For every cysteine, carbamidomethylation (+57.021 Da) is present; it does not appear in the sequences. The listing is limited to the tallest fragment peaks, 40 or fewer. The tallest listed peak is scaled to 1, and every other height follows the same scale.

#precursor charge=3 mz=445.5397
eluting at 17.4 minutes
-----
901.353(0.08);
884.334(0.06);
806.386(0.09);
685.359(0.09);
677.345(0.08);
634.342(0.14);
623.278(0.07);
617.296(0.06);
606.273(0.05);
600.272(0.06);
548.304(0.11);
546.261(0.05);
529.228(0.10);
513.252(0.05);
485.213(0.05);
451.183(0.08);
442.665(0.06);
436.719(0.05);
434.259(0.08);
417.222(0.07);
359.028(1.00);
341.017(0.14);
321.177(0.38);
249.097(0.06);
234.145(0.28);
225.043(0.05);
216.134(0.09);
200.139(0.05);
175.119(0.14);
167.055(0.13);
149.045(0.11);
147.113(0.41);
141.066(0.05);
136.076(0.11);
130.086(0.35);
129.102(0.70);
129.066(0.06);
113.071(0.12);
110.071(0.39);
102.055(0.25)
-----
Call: (+26.02)-NNHHEENISSK (high, 85%)
Modifications: an acetaldehyde adduct on the N-terminus | Calculated mass: 1333.6011 Da | Cleavages seen: 8 of 10 | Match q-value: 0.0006 | Taxon: Mus musculus | Neutral mass: 1333.597 Da | Residues whose order the peaks leave open: N2-H4
What each peak is:
-----
901.353(0.08) b7;
884.334(0.06) b7-NH3;
806.386(0.09) y7;
685.359(0.09) ?;
677.345(0.08) y6;
634.342(0.14) ?;
623.278(0.07) ?;
617.296(0.06) ?;
606.273(0.05) ?;
600.272(0.06) ?;
548.304(0.11) y5;
546.261(0.05) ?;
529.228(0.10) b4;
513.252(0.05) ?;
485.213(0.05) ?;
451.183(0.08) b7++;
442.665(0.06) b7-NH3++;
436.719(0.05) ?;
434.259(0.08) y4;
417.222(0.07) ?;
359.028(1.00) ?;
341.017(0.14) ?;
321.177(0.38) y3;
249.097(0.06) ?;
234.145(0.28) y2;
225.043(0.05) ?;
216.134(0.09) y2-H2O;
200.139(0.05) ?;
175.119(0.14) ?;
167.055(0.13) ?;
149.045(0.11) ?;
147.113(0.41) y1;
141.066(0.05) b1;
136.076(0.11) ?;
130.086(0.35) y1-NH3;
129.102(0.70) y1-H2O;
129.066(0.06) ?;
113.071(0.12) a1;
110.071(0.39) immonium H;
102.055(0.25) immonium E
-----

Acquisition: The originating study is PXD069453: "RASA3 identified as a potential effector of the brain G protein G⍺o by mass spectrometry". Sample species: Mus musculus. Sample details: material: whole brain lysate immunoprecipitate; treatment: anti-Gαo IP, GTPγS; dose: 100 µM nucleotide; extract: gel plug in-gel tryptic digest. The proteins were cleaved with trypsin. Note that the data were acquired on Q Exactive Plus with HCD fragmentation.